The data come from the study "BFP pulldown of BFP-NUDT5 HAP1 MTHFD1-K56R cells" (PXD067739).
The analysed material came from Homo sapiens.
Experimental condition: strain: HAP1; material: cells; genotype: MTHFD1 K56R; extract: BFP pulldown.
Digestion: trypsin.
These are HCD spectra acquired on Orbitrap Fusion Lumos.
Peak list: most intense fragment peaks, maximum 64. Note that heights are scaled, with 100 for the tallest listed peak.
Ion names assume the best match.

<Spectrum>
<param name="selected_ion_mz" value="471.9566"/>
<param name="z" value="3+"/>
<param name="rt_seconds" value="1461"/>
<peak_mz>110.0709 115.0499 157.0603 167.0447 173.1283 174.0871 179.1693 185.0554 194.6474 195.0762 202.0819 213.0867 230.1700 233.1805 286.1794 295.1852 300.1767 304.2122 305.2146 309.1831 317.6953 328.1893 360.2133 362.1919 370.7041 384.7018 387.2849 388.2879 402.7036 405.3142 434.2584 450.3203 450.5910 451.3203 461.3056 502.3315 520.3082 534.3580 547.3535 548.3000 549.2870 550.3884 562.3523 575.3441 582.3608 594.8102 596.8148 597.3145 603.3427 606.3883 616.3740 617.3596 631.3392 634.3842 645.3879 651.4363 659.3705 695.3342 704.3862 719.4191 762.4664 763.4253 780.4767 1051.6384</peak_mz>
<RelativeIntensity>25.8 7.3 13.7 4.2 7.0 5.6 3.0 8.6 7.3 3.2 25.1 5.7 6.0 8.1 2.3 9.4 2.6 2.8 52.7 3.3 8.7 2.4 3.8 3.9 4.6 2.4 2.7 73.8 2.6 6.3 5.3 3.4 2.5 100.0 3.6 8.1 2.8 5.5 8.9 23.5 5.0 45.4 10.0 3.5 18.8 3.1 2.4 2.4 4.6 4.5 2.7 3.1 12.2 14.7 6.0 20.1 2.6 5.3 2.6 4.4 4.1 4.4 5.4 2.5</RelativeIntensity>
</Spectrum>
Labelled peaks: a2 = 174.09, b2-NH3 = 185.06, b2 = 202.08, intact tag = 305.21, b3-NH3^2 = 309.18, b3^2 = 317.70, y1 = 451.32, y2 = 550.39, a3 = 606.39, b3-H2O = 616.37, b3-NH3 = 617.36, b3 = 634.38, y3 = 651.44, y4-H2O = 762.47, b4 = 763.43, y4 = 780.48
Putative peptide: SNK[TMTpro]ETVK[TMTpro]
Match confidence: 98%
Molecular formula: C49[13C]14H110N12[15N]4O19
Mass error: -0.3 ppm
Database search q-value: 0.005
Protein match: Pyrroline-5-carboxylate reductase 2 (PYCR2, Q96C36)
Location: 55-61
Measured neutral mass: 1412.848 Da